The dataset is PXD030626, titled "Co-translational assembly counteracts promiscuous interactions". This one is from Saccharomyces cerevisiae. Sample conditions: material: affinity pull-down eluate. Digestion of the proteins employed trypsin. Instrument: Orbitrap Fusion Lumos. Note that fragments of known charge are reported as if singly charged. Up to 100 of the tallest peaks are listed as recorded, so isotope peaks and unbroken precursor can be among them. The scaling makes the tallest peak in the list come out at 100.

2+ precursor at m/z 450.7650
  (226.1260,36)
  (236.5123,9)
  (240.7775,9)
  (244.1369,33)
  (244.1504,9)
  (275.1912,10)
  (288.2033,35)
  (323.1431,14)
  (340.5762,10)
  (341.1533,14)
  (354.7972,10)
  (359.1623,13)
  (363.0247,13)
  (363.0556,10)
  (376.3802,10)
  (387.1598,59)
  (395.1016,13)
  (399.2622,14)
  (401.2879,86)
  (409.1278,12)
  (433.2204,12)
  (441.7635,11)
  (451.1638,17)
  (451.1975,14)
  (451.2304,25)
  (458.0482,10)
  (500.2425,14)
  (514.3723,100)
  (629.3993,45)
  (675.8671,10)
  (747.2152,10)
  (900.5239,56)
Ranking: not identified
Observed mass: 899.515 Da